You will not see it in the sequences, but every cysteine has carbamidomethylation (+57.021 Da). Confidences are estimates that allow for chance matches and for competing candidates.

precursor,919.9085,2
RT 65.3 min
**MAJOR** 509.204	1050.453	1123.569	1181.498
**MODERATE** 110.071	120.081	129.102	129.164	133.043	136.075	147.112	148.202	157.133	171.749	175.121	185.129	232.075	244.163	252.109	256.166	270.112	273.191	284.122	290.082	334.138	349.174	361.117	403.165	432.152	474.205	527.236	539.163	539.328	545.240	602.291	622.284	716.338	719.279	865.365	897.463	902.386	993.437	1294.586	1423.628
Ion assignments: 147.112 -> y1 +K, 349.174 -> y3 +SD, 509.204 -> y4 +C, 622.284 -> y5 +I, 865.365 -> y7 +NE, 993.437 -> y9 +GA, 1050.453 -> y10 +G, 1181.498 -> y11 +M, 1294.586 -> y12 +I, 1423.628 -> y13 +E, 185.129 -> b2 +LA, 256.166 -> b3 +A, 545.240 -> b5 +CE, 129.102 -> y1-H2O, 527.236 -> b5-H2O, 157.133 -> a2, 232.075 -> int AC, 290.082 -> int CE, 361.117 -> int ACE, 403.165 -> int CEI, 474.205 -> int ACEI, 133.043 -> immonium C(cam)
Plausible peptides: {"LAACEIMGGANEICSDK": "99%"}
Modifications: only the fixed ones; Formula: C73H123N21O28S3; Theoretical neutral mass: 1837.8009 Da; Error: +0.9 ppm; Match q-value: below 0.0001; Source protein: P-type Cu(+) transporter (PMCAA1, A0A125YSP6); Location: 923-939

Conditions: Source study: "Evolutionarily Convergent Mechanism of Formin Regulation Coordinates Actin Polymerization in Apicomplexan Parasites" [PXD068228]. The analysed material came from Toxoplasma gondii ME49. The sample: strain: ME49; extract: in-gel tryptic digest. Peptides were generated by digestion with trypsin. Source instrument: Orbitrap Eclipse.